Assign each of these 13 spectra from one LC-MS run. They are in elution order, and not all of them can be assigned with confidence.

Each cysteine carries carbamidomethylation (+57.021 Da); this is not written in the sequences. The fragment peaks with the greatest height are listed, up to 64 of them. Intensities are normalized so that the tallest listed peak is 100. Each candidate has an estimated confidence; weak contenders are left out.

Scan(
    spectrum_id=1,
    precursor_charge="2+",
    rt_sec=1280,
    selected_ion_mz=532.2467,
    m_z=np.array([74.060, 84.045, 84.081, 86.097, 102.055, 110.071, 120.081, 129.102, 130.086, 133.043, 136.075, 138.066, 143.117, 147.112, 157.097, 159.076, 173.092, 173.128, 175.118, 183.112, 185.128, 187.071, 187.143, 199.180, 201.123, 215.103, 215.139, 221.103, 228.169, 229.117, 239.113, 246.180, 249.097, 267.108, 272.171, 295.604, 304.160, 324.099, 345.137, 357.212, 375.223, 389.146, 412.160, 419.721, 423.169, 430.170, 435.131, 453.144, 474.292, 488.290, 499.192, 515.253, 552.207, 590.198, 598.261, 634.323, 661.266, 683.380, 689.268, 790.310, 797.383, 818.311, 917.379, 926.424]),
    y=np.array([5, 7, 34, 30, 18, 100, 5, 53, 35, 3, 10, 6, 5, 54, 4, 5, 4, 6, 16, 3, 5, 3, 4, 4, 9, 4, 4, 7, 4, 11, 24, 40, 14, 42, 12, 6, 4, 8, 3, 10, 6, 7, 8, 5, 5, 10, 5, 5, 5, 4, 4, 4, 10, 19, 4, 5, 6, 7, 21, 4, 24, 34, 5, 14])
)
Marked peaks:
y1 +K	147.11
y2 +V	246.18
y3 +E	375.22
y4 +V	474.29
y5 +C	634.32
y6 +Y	797.38
y7 +E	926.42
b2 +HE	267.11
b3 +Y	430.17
b4 +C	590.20
b4++	295.60
b5 +V	689.27
b5++	345.14
b6 +E	818.31
b7 +V	917.38
y1-H2O	129.10
y1-NH3	130.09
y2-H2O	228.17
y3-H2O	357.21
b2-H2O	249.10
b3-H2O	412.16
a2	239.11
a6	790.31
internal VE-CO	201.12
internal VE	229.12
internal YC	324.10
internal CVE	389.15
internal YCV	423.17
internal EYC-H2O	435.13
internal EYC	453.14
internal EYCV	552.21
Imm-E-H2O	84.05
Imm-K-NH3	84.08
Imm-E	102.06
Imm-H	110.07
Imm-C(cam)	133.04
Imm-Y	136.08
Possible peptides:
1. HEYCVEVK: near certain
Modifications: only the fixed ones

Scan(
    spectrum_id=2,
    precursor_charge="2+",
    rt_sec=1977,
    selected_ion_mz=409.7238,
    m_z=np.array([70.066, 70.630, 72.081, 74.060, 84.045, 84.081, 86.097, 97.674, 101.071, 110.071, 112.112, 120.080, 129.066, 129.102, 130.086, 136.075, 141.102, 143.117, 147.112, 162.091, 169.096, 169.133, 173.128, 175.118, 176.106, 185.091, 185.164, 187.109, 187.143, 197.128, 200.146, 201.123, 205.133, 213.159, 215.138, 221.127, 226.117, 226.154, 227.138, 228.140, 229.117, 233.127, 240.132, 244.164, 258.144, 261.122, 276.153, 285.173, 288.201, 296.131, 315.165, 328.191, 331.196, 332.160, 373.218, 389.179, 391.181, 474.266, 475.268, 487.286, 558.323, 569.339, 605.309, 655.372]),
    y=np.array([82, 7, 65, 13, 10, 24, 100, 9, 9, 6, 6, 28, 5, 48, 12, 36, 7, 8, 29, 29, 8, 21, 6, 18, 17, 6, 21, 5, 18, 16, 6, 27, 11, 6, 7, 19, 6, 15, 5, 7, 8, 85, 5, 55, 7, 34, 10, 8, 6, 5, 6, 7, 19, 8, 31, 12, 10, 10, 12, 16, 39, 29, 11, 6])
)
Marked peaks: none made
Possible peptides: unknown

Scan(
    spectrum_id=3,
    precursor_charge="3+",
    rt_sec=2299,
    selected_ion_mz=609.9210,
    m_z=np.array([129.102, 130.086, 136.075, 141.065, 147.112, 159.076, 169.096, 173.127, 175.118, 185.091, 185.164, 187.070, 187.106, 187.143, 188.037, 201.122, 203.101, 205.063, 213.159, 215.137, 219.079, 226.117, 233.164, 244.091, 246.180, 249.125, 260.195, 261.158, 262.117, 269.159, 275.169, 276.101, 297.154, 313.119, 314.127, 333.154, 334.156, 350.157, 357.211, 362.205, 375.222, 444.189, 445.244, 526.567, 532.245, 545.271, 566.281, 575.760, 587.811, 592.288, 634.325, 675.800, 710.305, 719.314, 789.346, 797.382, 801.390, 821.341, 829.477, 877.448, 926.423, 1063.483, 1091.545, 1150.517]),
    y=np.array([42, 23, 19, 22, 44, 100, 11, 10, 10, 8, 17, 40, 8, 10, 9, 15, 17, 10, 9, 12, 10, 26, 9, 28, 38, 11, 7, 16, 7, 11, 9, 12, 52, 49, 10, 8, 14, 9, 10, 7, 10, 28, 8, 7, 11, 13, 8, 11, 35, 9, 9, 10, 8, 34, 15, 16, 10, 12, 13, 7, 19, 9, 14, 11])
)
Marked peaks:
y1 +K	147.11
y2 +V	246.18
y3 +E	375.22
y5 +CV	634.33
y6 +Y	797.38
y7 +E	926.42
y8 +H	1063.48
y8++	532.25
y9 +S	1150.52
y9++	575.76
y11++ +AQ[+0.9840]	675.80
y12++ +S	719.31
y14++ +GM[+15.9949]	821.34
b2 +DA	187.07
b3 +G	244.09
y1-H2O	129.10
y1-NH3	130.09
y3-H2O	357.21
y12-H2O++	710.31
y14-CH4SO++	789.35
a2	159.08
internal GM[+15.9949]	205.06
internal AGM[+15.9949]	276.10
Imm-Y	136.08
Possible peptides:
1. DAGM[+15.9949]SAQ[+0.9840]SHEYCVEVK: very likely
Modifications: oxidation on M4 and deamidation on Q7

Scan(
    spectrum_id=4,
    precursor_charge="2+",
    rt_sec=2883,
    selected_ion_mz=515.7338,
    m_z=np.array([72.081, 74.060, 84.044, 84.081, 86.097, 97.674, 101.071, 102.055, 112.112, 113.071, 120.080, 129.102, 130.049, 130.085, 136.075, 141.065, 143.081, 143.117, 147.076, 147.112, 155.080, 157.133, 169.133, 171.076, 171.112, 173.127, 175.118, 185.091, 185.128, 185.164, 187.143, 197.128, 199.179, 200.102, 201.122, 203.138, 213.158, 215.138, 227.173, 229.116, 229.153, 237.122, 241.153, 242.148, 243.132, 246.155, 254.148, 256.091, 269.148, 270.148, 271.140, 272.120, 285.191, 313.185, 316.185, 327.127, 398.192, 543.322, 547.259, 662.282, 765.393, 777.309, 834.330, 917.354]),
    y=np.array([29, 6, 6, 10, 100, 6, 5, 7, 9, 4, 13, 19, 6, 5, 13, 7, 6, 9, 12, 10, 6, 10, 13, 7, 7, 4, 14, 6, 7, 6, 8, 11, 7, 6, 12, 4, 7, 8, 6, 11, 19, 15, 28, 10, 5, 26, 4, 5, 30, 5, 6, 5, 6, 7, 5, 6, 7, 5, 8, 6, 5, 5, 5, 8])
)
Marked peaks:
y1 +R	175.12
y2 +A	246.16
y4 +WD	547.26
y5 +D	662.28
y6 +D	777.31
y7 +G	834.33
b2 +[+26.0157]-LG	197.13
b3 +G	254.15
a1	112.11
a2	169.13
Imm-L/I	86.10
Possible peptides:
1. [+26.0157]-LGGDDWDAR: likely

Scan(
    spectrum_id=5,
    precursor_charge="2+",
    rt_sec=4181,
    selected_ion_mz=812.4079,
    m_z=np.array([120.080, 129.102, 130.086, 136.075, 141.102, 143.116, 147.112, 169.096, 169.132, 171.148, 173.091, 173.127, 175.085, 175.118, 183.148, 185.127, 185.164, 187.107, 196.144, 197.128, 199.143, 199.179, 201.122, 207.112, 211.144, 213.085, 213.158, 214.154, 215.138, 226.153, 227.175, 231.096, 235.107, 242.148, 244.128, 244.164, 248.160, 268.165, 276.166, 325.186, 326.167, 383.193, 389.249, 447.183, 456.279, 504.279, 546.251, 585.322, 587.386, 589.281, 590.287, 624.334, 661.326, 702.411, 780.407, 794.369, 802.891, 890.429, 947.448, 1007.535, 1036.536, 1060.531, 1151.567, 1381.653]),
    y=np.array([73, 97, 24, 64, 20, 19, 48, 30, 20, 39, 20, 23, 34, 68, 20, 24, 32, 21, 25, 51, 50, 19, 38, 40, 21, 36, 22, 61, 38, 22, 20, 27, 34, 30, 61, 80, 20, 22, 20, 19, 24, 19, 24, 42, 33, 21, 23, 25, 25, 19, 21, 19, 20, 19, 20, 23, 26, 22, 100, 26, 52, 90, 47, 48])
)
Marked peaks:
y1 +R	175.12
y2 +T	276.17
y3 +I	389.25
y5 +VV	587.39
y6 +D	702.41
y9 +GNY	1036.54
y10 +N[+0.9840]	1151.57
y12 +TE	1381.65
b2 +QI	242.15
b3-H2O	325.19
b3-NH3	326.17
a2	214.15
parent-H2O++	802.89
Imm-Y	136.08
Possible peptides:
1. QITEN[+0.9840]GNYDVVITR at M+1: very likely
Modifications: deamidation on N5

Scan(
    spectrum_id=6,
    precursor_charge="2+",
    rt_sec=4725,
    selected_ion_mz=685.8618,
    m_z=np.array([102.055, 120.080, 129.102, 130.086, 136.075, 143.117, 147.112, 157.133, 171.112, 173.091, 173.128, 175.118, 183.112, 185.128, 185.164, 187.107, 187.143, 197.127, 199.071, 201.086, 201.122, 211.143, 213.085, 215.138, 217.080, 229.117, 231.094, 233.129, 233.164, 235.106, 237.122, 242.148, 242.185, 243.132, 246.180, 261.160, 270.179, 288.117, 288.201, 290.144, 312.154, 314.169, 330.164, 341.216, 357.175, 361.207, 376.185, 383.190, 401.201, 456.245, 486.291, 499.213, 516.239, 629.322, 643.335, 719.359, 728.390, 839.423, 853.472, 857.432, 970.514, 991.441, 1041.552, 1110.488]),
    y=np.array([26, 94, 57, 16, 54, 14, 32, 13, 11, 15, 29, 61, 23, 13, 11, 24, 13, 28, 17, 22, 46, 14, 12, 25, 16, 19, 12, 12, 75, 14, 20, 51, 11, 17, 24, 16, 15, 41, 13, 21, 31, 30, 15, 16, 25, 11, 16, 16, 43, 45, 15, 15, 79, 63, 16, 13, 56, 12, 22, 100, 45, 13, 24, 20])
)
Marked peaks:
y1 +R	175.12
y2 +N[+0.9840]	290.14
y4 +PE	516.24
y5 +L	629.32
y6 +V	728.39
y7 +E	857.43
y8 +I	970.51
y9 +A	1041.55
b2 +LS	201.12
b3 +E	330.16
b4 +A	401.20
y4-NH3	499.21
y7-H2O	839.42
b2-H2O	183.11
b3-H2O	312.15
b4-H2O	383.19
a2	173.13
internal SEA	288.12
internal EAI	314.17
Imm-E	102.06
Possible peptides:
1. LSEAIEVLPEN[+0.9840]R: near certain
Modifications: deamidation on N11

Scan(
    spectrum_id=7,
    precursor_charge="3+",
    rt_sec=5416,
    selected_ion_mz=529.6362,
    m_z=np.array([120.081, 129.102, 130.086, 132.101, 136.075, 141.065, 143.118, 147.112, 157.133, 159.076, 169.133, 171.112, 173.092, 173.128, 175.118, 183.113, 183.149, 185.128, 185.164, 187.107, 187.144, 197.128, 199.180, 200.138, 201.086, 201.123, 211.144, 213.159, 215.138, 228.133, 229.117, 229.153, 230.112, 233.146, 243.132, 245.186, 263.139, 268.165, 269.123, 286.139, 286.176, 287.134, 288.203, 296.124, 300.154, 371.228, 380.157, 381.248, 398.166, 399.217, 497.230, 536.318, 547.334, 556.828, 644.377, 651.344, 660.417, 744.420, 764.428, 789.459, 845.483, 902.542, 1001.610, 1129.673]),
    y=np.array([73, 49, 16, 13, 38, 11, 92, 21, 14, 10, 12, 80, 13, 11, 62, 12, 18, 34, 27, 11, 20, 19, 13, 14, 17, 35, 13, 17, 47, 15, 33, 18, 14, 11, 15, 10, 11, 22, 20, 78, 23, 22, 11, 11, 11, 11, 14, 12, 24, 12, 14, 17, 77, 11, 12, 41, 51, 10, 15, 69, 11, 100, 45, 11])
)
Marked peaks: none made
Possible peptides: not identified

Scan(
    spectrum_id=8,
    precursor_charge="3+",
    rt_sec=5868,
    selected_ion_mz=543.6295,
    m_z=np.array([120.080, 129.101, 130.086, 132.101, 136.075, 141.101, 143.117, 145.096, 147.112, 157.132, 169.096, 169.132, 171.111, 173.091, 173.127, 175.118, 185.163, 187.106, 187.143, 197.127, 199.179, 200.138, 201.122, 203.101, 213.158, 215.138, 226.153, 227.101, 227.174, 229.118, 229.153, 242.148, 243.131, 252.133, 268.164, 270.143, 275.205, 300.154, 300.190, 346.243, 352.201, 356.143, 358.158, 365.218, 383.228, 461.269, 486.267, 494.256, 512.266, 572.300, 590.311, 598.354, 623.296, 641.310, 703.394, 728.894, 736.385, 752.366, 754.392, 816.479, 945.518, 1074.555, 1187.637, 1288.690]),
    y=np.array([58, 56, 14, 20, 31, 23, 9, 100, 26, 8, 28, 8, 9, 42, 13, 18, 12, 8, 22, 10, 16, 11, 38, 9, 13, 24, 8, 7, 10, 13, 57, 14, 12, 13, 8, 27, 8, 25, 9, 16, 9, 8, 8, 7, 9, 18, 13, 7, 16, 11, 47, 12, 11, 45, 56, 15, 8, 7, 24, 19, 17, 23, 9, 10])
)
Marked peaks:
y1 +K	147.11
y8	816.48
y9 +E	945.52
y12 +NAG	1187.64
b2 +QI	242.15
y1-H2O	129.10
y1-NH3	130.09
y2-H2O	200.14
y2-NH3	201.12
y3-NH3	300.19
Possible peptides:
1. QIVTNAGEEASVIVAK: likely

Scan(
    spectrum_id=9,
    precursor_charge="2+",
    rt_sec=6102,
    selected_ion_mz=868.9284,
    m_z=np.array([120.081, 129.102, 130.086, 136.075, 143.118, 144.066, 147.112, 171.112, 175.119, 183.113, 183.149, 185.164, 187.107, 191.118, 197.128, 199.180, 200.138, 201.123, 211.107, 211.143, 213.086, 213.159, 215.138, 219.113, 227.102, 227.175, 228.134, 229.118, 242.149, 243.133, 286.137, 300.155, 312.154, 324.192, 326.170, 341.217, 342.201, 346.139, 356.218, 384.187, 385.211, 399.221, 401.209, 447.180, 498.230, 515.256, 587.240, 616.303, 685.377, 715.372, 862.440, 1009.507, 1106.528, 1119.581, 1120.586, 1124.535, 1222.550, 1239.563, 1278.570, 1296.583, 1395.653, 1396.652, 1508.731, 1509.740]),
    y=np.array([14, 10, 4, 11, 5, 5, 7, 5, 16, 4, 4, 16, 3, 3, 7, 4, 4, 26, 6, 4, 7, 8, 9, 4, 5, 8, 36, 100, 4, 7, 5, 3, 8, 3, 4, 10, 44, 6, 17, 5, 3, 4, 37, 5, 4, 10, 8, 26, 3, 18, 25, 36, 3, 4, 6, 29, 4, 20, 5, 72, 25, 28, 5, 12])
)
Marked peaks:
y1 +R	175.12
y3 +PE	401.21
y4 +N	515.26
y5 +T	616.30
y6 +V	715.37
y7 +F	862.44
y8 +F	1009.51
y9 +D	1124.54
y10 +D	1239.56
y11 +G	1296.58
y12 +V	1395.65
y13 +I	1508.73
b2 +VQ[+0.9840]	229.12
b3 +I	342.20
y3-NH3	384.19
y4-NH3	498.23
y9-H2O	1106.53
y11-H2O	1278.57
b2-H2O	211.11
b3-H2O	324.19
a2	201.12
internal IV-CO	185.16
internal IV	213.16
internal Q[+0.9840]I-CO	215.14
internal PE	227.10
internal Q[+0.9840]I	243.13
internal Q[+0.9840]IVG	399.22
Imm-F	120.08
y12 isotope	1396.65
Possible peptides:
1. VQ[+0.9840]IVGDDFFVTNPER: very likely
Modifications: deamidation on Q2

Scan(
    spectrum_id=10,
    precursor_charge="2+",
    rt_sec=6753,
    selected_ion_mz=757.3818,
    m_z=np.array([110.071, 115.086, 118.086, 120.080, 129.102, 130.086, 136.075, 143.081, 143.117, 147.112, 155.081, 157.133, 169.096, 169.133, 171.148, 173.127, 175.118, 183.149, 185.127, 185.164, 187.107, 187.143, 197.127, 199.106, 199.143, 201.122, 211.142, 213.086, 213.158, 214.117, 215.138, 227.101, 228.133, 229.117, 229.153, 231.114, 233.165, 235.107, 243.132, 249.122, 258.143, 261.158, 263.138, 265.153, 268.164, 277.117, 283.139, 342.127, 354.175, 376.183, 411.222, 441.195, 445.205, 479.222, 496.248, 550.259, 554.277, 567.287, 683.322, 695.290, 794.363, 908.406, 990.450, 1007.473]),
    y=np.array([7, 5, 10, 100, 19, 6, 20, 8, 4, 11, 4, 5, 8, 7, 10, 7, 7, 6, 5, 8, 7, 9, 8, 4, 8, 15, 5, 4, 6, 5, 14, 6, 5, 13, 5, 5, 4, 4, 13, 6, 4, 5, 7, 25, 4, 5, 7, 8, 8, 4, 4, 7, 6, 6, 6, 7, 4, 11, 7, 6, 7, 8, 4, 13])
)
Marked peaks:
y1 +V	118.09
y2 +F	265.15
b2 +AA	143.08
b3 +A	214.12
b6 +PAN	496.25
b7 +A	567.29
b10 +PED	908.41
b11 +V	1007.47
y3-H2O	376.18
b6-NH3	479.22
b7-NH3	550.26
b11-NH3	990.45
a2	115.09
internal PAN	283.14
internal PED	342.13
internal APAN	354.18
internal PEDV	441.20
internal PEDVI	554.28
internal PEDVIE	683.32
Imm-F	120.08
Possible peptides:
1. AAAPANAPEDVIEFV: near certain
Modifications: none

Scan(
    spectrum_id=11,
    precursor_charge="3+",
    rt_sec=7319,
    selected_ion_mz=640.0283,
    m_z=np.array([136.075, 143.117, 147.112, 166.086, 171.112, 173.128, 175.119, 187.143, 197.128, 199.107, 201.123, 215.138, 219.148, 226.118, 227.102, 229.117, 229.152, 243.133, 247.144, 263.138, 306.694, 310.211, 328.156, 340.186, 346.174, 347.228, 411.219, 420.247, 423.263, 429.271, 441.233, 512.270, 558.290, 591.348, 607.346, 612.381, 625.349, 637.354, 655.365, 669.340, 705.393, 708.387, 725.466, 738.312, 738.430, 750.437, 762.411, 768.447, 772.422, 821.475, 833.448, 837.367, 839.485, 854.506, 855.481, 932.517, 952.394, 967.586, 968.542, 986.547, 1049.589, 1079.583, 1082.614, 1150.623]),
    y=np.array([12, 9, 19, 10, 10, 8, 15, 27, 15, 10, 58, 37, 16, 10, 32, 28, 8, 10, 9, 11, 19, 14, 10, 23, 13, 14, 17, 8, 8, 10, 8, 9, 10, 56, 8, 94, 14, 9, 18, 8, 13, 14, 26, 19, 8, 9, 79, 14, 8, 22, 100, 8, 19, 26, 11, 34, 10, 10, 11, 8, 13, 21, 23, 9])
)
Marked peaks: none made
Possible peptides: not identified

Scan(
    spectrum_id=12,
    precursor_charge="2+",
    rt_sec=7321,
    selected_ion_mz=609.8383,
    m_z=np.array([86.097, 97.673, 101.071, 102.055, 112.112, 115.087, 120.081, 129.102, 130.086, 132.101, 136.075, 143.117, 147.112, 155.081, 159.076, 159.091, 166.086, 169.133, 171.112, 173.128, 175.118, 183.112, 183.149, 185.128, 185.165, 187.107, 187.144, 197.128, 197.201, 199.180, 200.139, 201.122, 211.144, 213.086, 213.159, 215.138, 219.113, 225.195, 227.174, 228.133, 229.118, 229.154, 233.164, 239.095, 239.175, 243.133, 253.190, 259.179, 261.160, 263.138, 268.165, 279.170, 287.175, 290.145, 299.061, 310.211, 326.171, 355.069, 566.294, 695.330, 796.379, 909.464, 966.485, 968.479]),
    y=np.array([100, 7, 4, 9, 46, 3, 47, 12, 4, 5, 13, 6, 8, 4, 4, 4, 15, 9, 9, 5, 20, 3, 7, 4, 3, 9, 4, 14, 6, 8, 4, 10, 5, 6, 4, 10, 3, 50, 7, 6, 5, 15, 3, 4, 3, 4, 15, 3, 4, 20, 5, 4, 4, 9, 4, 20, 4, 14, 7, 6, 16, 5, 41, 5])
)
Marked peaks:
y1 +R	175.12
y2 +D	290.15
y4 +YL	566.29
y5 +E	695.33
y6 +T	796.38
y7 +L	909.46
y8 +G	966.49
b2 +[+26.0157]-IL	253.19
b3 +G	310.21
a1	112.11
a2	225.20
internal LG-CO	143.12
internal LG	171.11
internal LT-CO	187.14
internal LT-H2O	197.13
internal LD-CO	201.12
internal LT	215.14
internal LD	229.12
Imm-L/I	86.10
Imm-E	102.06
Imm-Y	136.08
Possible peptides:
1. [+26.0157]-ILGLTEYLDR: very likely
Modifications: an acetaldehyde adduct on the N-terminus

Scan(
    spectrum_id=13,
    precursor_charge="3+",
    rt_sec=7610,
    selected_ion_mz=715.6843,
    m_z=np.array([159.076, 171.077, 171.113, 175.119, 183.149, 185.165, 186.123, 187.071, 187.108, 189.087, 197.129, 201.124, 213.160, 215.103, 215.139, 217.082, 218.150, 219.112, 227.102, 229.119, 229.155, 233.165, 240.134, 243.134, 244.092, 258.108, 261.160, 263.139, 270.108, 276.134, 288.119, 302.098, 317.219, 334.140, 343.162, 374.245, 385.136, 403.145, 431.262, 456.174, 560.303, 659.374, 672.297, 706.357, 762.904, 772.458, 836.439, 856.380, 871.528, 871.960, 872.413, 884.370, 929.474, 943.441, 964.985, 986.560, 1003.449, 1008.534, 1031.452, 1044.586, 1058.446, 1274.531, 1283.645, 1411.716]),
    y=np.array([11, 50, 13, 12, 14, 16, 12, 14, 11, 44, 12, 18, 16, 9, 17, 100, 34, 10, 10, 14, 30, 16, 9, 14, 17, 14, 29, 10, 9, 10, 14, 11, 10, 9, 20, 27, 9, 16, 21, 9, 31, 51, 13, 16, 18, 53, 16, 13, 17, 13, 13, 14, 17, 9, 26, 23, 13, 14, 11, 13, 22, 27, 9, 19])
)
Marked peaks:
y2 +AK	218.15
y3 +V	317.22
y4 +N	431.26
y5 +E	560.30
y6 +V	659.37
y7 +L	772.46
y8 +V	871.53
y9 +D[+21.9819]	1008.53
y11 +FQ	1283.65
y13 +GA	1411.72
y13++	706.36
y14++ +L	762.90
y15++ +F	836.44
y16++ +A	871.96
y17++ +D	929.47
y18++ +A	964.99
b2 +TD	217.08
b3 +A	288.12
b4 +D	403.15
b12	1274.53
y2-NH3	201.12
b3-H2O	270.11
b4-H2O	385.14
b5-H2O	456.17
a2	189.09
internal DA-CO	159.08
internal LG	171.11
internal VL-CO	185.17
internal DA	187.07
internal VL	213.16
internal AF	219.11
internal VE	229.12
internal FL-CO	233.17
internal EN	244.09
internal ADA	258.11
internal FL	261.16
internal FQ	276.13
internal DAD	302.10
internal DAF	334.14
internal VEN	343.16
Possible peptides:
1. TDADAFLGAFQDVLVENVAK and a sodium ion in place of a proton (+21.982 Da), position not fixed by the fragments: very likely

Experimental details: Peptides were produced with trypsin as the protease. Spectra were recorded on Q Exactive Plus using HCD fragmentation.